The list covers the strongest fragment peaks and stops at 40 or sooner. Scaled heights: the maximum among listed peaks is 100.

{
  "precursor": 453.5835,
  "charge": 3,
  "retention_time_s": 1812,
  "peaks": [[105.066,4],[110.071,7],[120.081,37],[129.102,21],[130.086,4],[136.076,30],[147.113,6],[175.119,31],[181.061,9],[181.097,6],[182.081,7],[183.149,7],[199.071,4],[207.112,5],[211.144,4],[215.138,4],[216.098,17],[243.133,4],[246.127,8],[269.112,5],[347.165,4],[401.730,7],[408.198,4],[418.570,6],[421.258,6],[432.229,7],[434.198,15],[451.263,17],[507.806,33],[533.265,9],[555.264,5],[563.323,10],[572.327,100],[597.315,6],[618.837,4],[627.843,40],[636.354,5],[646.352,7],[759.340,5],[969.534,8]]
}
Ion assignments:
- 175.119: y1
- 347.165: y3
- 434.198: y4
- 533.265: y5
- 646.352: y6
- 401.730: y7 2+
- 451.263: y8 2+
- 507.806: y9 2+
- 572.327: y10 2+
- 636.354: y11 2+
- 216.098: b2
- 563.323: y10-H2O 2+
- 627.843: y11-NH3 2+
- 199.071: b2-NH3
- 215.138: int(EL-CO)
- 243.133: int(EL)
Possible peptides:
1. SQELVRIVSGDR (prob. 0.99)
Calculated monoisotopic mass: 1357.7314 Da
Explained intensity: 59%
Order taken from the database: G10-D11

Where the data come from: Sample details: run type: standard. For these spectra the fragmentation method was HCD. Origin: chemical peptide synthesis.